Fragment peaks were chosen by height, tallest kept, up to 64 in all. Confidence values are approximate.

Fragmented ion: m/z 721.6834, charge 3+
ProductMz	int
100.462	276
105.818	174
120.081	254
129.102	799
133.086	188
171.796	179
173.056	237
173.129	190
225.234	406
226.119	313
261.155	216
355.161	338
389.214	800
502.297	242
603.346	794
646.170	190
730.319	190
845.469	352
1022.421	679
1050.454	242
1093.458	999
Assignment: [+43.0058]-LFSSHDYEAPQEITLGANK
Confidence: 0.40
Lower-ranked matches: n/a
Measured neutral mass: 2162.028 Da
Labelled peaks:
  1093.458 b9
  389.214 y4
  129.102 a1
  603.346 y6
  1022.421 b8
  845.469 y8
  355.161 internal PQE
  226.119 internal PQ
  120.081 Imm-F
  502.297 y5
  261.155 y2
  730.319 b6

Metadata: Sample from Mus musculus. Recorded for this sample: strain: NIH3T3; material: cell lysate; extract: biotinylated 20(S)-hydroxycholesterol probe pulldown. Proteins were proteolysed with trypsin. Fragmentation was carried out by HCD.